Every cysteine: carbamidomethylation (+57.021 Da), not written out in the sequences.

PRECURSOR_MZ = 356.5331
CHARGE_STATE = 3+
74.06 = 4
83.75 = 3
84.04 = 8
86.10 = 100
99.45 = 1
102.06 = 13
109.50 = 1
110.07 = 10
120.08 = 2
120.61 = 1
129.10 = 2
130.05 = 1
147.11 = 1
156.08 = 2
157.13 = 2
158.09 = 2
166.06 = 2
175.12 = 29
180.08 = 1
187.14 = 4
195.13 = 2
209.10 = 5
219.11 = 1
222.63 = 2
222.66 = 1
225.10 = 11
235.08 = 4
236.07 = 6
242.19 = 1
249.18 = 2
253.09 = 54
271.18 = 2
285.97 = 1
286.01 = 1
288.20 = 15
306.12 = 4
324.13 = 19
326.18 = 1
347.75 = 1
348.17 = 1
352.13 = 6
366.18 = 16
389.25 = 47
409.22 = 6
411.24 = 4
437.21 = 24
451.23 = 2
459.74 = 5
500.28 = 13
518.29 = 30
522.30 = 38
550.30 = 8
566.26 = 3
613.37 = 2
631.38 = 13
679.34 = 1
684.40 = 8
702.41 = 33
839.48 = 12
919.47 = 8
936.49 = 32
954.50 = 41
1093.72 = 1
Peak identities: [(74.06, "imm. T"), (84.04, "imm. E-H2O"), (86.10, "imm. L/I"), (102.06, "imm. E"), (110.07, "imm. H"), (158.09, "y(1)-NH3"), (175.12, "y(1)"), (195.13, "y(3)²⁺"), (209.10, "int. HA"), (219.11, "b(4)²⁺"), (225.10, "int. DH-CO"), (253.09, "int. DH"), (271.18, "y(2)-NH3"), (288.20, "y(2)"), (324.13, "int. DHA"), (348.17, "b(3)-H2O"), (366.18, "b(3)"), (389.25, "y(3)"), (409.22, "a(4)"), (411.24, "y(7)-H2O²⁺"), (437.21, "b(4)"), (451.23, "int. HALE"), (500.28, "y(4)-H2O"), (518.29, "y(4)"), (522.30, "a(5)"), (550.30, "b(5)"), (613.37, "y(5)-H2O"), (631.38, "y(5)"), (679.34, "b(6)"), (684.40, "y(6)-H2O"), (702.41, "y(6)"), (839.48, "y(7)"), (936.49, "y(8)-H2O"), (954.50, "y(8)")]
Leading candidate: IDHALETIR (high)
Modified residues: none
Elemental formula: C46H78N14O15
Theoretical neutral mass: 1066.5771 Da
Precursor mass error: +0.3 ppm
Intensity explained: 89%
Order taken from the database: none

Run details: Species sampled: Arabidopsis thaliana. The sample: strain: Col-0; material: root; treatment: biotin 150 µM, 1 h; extract: streptavidin pull-down of biotinylated proteins. Enzyme: trypsin. Instrument | Q Exactive HF. The peak lists were processed by MaxQuant, which moves fragments of known charge to their 1+ m/z.